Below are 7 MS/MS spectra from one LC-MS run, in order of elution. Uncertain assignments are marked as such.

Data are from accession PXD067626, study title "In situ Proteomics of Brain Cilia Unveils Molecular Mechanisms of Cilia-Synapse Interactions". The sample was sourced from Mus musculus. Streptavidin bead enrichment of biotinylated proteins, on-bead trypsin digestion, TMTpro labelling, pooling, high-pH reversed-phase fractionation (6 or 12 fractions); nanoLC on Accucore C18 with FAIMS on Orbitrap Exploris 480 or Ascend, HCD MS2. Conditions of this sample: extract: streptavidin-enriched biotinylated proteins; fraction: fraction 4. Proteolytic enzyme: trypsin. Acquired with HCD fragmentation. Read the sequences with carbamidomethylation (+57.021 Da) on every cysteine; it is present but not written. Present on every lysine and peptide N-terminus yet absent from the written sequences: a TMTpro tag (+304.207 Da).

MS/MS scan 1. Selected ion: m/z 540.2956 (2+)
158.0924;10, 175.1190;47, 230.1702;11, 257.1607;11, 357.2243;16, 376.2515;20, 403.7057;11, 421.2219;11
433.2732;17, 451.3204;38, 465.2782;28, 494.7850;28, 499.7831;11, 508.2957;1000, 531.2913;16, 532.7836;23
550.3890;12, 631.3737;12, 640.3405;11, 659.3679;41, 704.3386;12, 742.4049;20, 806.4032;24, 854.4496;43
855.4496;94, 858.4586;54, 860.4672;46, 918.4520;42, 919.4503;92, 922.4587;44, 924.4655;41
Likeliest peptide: AGPEM[+15.9949]VR
Confidence in the match: 80%
Observed mass: 1078.577 Da
Annotated peaks:
175.1190: y1
421.2219: y3
704.3386: y6
376.2515: b1
433.2732: b2
659.3679: b4
806.4032: b5
158.0924: y1-NH3
257.1607: y2-NH3
357.2243: y3-CH4SO
640.3405: y6-CH4SO
742.4049: b5-CH4SO
631.3737: a4
508.2957: prec-CH4SO++
531.2913: prec-H2O++

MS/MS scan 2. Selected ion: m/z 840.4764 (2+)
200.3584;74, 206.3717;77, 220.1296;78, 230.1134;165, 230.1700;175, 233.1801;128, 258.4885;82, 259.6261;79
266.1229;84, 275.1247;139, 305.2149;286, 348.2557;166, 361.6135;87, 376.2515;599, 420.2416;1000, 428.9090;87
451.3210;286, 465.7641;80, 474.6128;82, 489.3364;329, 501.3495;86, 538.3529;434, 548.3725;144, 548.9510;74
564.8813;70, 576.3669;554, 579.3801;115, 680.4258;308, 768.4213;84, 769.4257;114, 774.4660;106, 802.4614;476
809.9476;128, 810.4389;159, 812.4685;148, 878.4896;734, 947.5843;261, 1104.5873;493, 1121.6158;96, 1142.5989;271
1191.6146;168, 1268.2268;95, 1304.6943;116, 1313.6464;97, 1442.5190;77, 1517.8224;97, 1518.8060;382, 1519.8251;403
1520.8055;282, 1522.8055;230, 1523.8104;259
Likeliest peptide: ALSPEPQDSK
Confidence in the match: 99%
Elemental formula: C61[13C]14H124N14[15N]4O24
Observed mass: 1678.938 Da
Termini: one end was not made by the enzyme
Annotated peaks:
451.3210: y1
538.3529: y2
878.4896: y5
1104.5873: y7
1191.6146: y8
1304.6943: y9
376.2515: b1
489.3364: b2
576.3669: b3
802.4614: b5
1142.5989: b8
348.2557: a1
548.3725: a3
774.4660: a5
305.2149: cleaved tag

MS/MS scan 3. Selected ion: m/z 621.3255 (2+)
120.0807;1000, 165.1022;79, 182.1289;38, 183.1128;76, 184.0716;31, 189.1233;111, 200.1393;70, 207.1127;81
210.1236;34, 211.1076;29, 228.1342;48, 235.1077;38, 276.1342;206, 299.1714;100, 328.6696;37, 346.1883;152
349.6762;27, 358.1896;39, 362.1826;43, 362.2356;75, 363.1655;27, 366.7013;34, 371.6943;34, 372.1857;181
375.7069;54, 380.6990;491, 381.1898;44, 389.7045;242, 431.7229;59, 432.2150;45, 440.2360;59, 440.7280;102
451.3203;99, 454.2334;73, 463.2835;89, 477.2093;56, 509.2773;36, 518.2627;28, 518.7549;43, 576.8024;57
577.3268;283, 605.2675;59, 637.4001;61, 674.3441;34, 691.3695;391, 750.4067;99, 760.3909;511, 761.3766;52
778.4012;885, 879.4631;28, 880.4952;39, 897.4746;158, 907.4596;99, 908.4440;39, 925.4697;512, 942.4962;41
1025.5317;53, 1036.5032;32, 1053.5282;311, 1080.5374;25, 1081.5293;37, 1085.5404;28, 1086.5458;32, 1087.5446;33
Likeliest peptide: GTNNSFQVA
Confidence in the match: 99%
Elemental formula: C47[13C]7H85N13[15N]2O18
Observed mass: 1240.636 Da
Termini: one end was not made by the enzyme
Annotated peaks:
189.1233: y2
362.2356: b1
463.2835: b2
577.3268: b3
691.3695: b4
778.4012: b5
925.4697: b6
1053.5282: b7
299.1714: y3-H2O
674.3441: b4-NH3
760.3909: b5-H2O
761.3766: b5-NH3
907.4596: b6-H2O
908.4440: b6-NH3
1036.5032: b7-NH3
750.4067: a5
897.4746: a6
1025.5317: a7
200.1393: internal QV-CO
207.1127: internal SF-CO
228.1342: internal QV
235.1077: internal SF
276.1342: internal FQ
363.1655: internal SFQ
477.2093: internal NSFQ
120.0807: imm(F)

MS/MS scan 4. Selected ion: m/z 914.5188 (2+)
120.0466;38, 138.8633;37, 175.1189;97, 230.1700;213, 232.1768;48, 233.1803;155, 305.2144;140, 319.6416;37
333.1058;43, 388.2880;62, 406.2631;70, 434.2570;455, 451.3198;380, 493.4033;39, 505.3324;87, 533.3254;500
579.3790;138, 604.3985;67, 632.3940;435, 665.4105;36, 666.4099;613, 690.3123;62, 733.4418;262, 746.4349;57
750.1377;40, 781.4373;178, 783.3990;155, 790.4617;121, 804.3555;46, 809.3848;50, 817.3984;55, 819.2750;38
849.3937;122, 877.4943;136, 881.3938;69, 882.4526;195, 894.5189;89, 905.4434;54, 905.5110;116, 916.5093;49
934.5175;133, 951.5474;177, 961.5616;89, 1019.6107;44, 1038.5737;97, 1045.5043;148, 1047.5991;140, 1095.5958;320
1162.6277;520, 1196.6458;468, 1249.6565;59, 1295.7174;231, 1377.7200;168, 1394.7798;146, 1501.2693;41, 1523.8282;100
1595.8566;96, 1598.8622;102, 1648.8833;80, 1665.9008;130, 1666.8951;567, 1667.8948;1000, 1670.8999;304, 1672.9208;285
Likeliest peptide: EVVTGSGLDSQK
Confidence in the match: 99%
Elemental formula: C66[13C]14H136N16[15N]4O27
Observed mass: 1827.023 Da
Termini: one end was not made by the enzyme
Annotated peaks:
451.3198: y1
579.3790: y2
666.4099: y3
781.4373: y4
894.5189: y5
951.5474: y6
1038.5737: y7
1095.5958: y8
1196.6458: y9
1295.7174: y10
1394.7798: y11
434.2570: b1
533.3254: b2
632.3940: b3
733.4418: b4
790.4617: b5
877.4943: b6
934.5175: b7
1047.5991: b8
1162.6277: b9
1249.6565: b10
1377.7200: b11
916.5093: b7-H2O
406.2631: a1
505.3324: a2
604.3985: a3
1019.6107: a8
905.5110: prec-H2O++
305.2144: cleaved tag

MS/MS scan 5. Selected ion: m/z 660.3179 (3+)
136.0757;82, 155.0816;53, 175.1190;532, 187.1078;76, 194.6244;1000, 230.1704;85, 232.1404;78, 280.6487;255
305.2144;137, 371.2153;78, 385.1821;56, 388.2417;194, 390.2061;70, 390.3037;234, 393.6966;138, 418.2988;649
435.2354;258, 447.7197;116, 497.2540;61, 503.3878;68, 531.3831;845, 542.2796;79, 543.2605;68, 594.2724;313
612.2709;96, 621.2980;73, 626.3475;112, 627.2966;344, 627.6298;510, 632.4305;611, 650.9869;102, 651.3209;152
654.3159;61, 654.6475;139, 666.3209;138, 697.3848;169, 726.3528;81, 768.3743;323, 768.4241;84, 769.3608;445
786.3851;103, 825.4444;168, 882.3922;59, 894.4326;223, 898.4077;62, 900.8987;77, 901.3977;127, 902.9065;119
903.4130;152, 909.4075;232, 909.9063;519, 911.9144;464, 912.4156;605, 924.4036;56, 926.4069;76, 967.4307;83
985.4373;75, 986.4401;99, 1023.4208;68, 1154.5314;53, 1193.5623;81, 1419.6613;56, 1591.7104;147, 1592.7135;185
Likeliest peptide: not identified
Observed mass: 1977.932 Da

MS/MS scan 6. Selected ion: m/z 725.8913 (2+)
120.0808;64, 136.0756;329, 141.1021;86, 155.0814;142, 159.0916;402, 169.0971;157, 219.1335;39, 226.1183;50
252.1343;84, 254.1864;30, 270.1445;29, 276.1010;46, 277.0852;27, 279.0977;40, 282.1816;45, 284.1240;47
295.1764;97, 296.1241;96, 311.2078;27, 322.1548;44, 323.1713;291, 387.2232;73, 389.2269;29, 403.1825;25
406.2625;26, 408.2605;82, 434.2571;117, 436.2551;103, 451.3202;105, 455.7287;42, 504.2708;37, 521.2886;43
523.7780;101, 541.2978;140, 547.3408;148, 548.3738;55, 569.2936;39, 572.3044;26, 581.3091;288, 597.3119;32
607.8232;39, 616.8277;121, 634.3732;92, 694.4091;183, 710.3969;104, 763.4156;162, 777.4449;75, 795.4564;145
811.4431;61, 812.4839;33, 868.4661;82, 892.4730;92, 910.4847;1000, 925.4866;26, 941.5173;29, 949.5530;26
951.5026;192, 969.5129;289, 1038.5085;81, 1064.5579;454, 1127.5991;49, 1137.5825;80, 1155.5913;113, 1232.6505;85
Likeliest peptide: ELFTDPGPAIS
Confidence in the match: 99%
Elemental formula: C60[13C]7H104N12[15N]2O21
Observed mass: 1449.768 Da
Termini: one end was not made by the enzyme
Annotated peaks:
219.1335: y2
387.2232: y4
541.2978: y6
434.2571: b1
547.3408: b2
694.4091: b3
795.4564: b4
910.4847: b5
1064.5579: b7
1232.6505: b9
777.4449: b4-H2O
892.4730: b5-H2O
406.2625: a1
226.1183: internal GPA
252.1343: internal PGP
282.1816: internal PAI
323.1713: internal PGPA
436.2551: internal PGPAI
120.0808: imm(F)

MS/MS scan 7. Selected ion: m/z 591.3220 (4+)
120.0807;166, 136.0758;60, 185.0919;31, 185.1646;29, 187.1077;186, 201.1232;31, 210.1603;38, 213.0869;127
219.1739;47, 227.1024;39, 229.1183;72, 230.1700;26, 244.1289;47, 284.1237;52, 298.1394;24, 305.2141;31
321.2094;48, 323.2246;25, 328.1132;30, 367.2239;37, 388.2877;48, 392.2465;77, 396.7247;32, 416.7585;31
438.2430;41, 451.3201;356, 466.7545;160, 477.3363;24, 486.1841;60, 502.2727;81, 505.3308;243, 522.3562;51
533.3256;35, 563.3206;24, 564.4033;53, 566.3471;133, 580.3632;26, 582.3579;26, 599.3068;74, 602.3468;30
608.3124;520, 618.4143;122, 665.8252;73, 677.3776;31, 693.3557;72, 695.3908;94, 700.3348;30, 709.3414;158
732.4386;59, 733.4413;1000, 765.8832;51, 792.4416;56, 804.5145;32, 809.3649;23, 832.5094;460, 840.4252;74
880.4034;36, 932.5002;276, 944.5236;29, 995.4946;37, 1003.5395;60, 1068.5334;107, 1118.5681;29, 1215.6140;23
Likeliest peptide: SLLDVISDPDAGT[-18.0106]PEDK
Confidence in the match: 90%
Elemental formula: C91[13C]14H170N20[15N]4O36
Observed mass: 2361.259 Da
Annotated peaks:
451.3201: y1
566.3471: y2
695.3908: y3
792.4416: y4
396.7247: y4++
438.2430: y5++
932.5002: y6
466.7545: y6++
1003.5395: y7
502.2727: y7++
1118.5681: y8
1215.6140: y9
608.3124: y9++
665.8252: y10++
709.3414: y11++
765.8832: y12++
392.2465: b1
505.3308: b2
618.4143: b3
733.4413: b4
832.5094: b5
677.3776: y3-H2O
599.3068: y9-H2O++
700.3348: y11-H2O++
477.3363: a2
804.5145: a5
185.0919: internal DP-CO
201.1232: internal IS
213.0869: internal DP
227.1024: internal PE
229.1183: internal LD
284.1237: internal PDA
328.1132: internal DPD
305.2141: cleaved tag